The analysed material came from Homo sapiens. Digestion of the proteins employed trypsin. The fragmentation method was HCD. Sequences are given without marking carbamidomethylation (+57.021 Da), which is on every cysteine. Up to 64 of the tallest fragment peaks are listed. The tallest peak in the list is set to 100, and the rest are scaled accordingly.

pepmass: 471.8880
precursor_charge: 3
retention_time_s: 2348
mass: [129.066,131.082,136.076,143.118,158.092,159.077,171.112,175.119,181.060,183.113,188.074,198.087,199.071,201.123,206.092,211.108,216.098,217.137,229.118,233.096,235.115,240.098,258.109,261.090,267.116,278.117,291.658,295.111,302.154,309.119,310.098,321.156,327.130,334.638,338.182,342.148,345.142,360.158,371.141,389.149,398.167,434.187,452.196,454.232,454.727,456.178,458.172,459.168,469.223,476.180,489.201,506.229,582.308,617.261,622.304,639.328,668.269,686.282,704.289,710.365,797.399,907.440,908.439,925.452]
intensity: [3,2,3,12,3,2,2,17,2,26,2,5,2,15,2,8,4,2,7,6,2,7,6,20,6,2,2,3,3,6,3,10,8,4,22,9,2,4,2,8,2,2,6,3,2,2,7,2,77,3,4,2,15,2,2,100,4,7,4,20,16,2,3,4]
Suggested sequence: EVMEQSAGIMYR
Estimated confidence: confident
Chemical formula: C59H96N16O20S2; Calculated mass: 1412.6428 Da; Precursor mass error: -0.5 ppm; Intensity explained: 86%; From protein: Ly6/PLAUR domain-containing protein 1 (LYPD1, Q8N2G4); Location: 57-68; Species: Homo sapiens; Residues whose order the peaks leave open: E1-V2
Fragment matches: 129.066 int AG | 131.082 int SA-28 | 136.076 immonium Y | 143.118 int GI-28 | 158.092 y1-17 | 159.077 int SA | 171.112 int GI | 175.119 y1 | 198.087 int QS-18 | 201.123 a2 | 211.108 b2-18 | 216.098 int QS | 229.118 b2 | 233.096 int ME-28 | 235.115 y3(2+) | 240.098 int EQ-18 | 258.109 int EQ | 261.090 int ME | 267.116 int MY-28 | 291.658 y4(2+) | 295.111 int MY | 302.154 int GIM | 321.156 y2-17 | 327.130 int EQS-18 | 338.182 y2 | 342.148 b3-18 | 345.142 int EQS | 360.158 b3 | 371.141 int MEQ-18 | 389.149 int MEQ | 452.196 y3-17 | 469.223 y3 | 476.180 int MEQS | 489.201 b4 | 582.308 y4 | 617.261 b5 | 622.304 y5-17 | 639.328 y5 | 686.282 b6-18 | 704.289 b6 | 710.365 y6 | 797.399 y7 | 907.440 y8-18 | 925.452 y8